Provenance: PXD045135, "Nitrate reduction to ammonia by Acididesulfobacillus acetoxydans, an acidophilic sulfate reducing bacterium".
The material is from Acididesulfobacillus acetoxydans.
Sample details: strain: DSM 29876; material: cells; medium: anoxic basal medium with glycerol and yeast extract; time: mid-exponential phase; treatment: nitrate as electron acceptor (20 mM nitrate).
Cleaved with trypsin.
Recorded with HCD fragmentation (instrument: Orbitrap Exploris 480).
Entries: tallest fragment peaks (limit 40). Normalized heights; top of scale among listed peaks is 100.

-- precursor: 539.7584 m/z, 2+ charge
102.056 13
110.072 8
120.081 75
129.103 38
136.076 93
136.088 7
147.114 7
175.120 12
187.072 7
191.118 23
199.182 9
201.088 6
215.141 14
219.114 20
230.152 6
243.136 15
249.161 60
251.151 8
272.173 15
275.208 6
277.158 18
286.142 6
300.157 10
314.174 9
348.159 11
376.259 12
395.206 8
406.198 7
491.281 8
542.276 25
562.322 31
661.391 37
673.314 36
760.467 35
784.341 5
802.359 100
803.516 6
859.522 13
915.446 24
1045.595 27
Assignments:
- y1+ +R, 175.120
- y3+ +GY, 395.206
- y4+ +F, 542.276
- y5+ +M, 673.314
- y6+ +E, 802.359
- y7+ +L, 915.446
- b2+ +YL, 277.158
- b3+ +E, 406.198
- y6-H2O+, 784.341
- a2+, 249.161
- int(LE-CO), 215.141
- int(LE), 243.136
- immonium E, 102.056
- immonium F, 120.081
- immonium Y, 136.076
Possible identities:
1. YLEMFGYR, very strong, 99%
PTMs: none
Calculated mass: 1077.4954 Da
Intensity explained: 58%
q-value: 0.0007
Protein's organism: Acididesulfobacillus acetoxydans
Order taken from the database: G6-Y7
Likely also present: FAELLGEVVVADTKK/3 at m/z 540.31, with y1+ 147.114, b2+ 219.114, y2+ 275.208, b3+ 348.159, y3+ 376.259, y5+ 562.322, y6+ 661.391, y10+ 1045.595